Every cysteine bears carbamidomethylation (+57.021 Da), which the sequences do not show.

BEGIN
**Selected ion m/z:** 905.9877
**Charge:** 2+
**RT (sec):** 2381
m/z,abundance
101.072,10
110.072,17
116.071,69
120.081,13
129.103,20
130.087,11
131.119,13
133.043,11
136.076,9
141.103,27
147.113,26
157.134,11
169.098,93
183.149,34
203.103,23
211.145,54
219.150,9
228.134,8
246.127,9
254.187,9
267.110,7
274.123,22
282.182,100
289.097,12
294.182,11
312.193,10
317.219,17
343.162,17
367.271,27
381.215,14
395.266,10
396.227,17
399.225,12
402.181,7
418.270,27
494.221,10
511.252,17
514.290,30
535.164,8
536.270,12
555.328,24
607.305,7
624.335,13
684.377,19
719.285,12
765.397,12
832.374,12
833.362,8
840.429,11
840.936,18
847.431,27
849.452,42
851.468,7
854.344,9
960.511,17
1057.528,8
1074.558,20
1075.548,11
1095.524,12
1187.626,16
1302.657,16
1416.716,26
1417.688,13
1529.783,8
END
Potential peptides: {"IPAINDLNLYEHTGLK": 0.99}
Modified residues: none | Formula: C82H131N21O25 | Mass error: -0.9 ppm | Share of listed intensity explained: 68% | Bonds covered: 14 of 15 | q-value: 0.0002 | Observed mass: 1809.961 Da | Order not shown by the fragments: G14-L15
Assigned peaks: {"b3": 282.182, "internal PA": 169.098, "b2": 211.145, "y15^2": 849.452, "a2": 183.149, "y7": 847.431, "internal PA-CO": 141.103, "y4": 418.270, "a4": 367.271, "y1": 147.113, "y12": 1416.716, "y5": 555.328, "y1-H2O": 129.103, "y9": 1074.558, "y6": 684.377, "y15-NH3^2": 840.936, "internal PAIN": 396.227, "H immonium": 110.072, "y3": 317.219, "internal PAIND": 511.252, "internal IND": 343.162, "y8": 960.511, "y11": 1302.657, "y10": 1187.626, "b6": 624.335, "y13^2": 765.397, "y15-H2O^2": 840.429, "y1-NH3": 130.087, "b4": 395.266, "Y immonium": 136.076, "a3": 254.187, "y13": 1529.783, "y9-NH3": 1057.528, "internal IN": 228.134, "b6-NH3": 607.305, "internal EH": 267.110, "b8": 851.468}

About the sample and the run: Sample species: Salmo salar. Serum diluted in Tris/SDS buffer, reduced with DTT, FASP clean-up, iodoacetamide alkylation, trypsin digestion, C18 StageTip desalting; 60 min C18 nanoLC gradient, Q Exactive data-dependent top-12 HCD, label-free. Conditions of this sample: material: blood serum. Digestion enzyme: trypsin. MS2 spectra: HCD, acquired on Q Exactive.